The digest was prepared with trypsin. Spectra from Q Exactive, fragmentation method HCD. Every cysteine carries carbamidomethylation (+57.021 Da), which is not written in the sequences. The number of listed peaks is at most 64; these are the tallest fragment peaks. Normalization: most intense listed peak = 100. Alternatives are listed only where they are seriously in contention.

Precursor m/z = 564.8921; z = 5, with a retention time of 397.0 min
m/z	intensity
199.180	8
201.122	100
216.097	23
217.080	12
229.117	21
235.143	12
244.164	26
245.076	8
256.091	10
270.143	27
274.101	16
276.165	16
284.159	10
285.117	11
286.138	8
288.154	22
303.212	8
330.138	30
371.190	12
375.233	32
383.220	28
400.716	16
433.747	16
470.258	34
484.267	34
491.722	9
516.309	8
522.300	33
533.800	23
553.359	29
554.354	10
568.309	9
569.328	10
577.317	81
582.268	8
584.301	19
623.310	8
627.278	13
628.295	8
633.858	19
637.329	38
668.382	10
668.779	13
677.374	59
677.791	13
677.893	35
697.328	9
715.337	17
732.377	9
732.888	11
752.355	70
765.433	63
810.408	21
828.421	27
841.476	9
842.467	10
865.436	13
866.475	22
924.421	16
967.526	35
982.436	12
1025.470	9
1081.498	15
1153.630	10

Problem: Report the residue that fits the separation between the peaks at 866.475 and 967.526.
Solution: It works out to 101.051, which fits threonine (T) (residue mass 101.048).

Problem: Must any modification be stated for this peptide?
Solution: No, nothing to report.

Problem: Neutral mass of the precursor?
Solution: By the relation M = (m/z − 1.00728) × 5, M is 2819.424 Da.

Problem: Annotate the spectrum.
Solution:
303.212	y2
553.359	y4
668.382	y5
765.433	y6
383.220	y6 2+
866.475	y7
433.747	y7 2+
967.526	y8
484.267	y8 2+
533.800	y9 2+
1153.630	y10
577.317	y10 2+
633.858	y11 2+
677.374	y12 2+
216.097	b3
330.138	b4
982.436	b10
491.722	b10 2+
1081.498	b11
627.278	b13 2+
568.309	y10-H2O 2+
201.122	int(IS)
217.080	int(DT)
256.091	int(GDT-H2O)
270.143	int(SLS-H2O)
274.101	int(GDT)
288.154	int(SLS)
582.268	int(PAFHE)

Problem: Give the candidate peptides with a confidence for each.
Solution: SGANPAFHEAVGDTISLSVTTPDHLRK
Confidence in the match: 99%

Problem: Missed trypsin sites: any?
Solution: Cleavage was missed after R26, for a total of 1.

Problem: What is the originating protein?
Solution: Angiotensin-converting enzyme (TRIADDRAFT_37492, B3RUA8, Trichoplax adhaerens), residues 875 to 901.

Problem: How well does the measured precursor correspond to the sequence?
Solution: Computed m/z 564.8913, giving +1.4 ppm error.

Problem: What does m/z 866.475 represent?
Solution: The peak at m/z 866.475 is y7: the last 7 residues (TPDHLRK), charge 1+.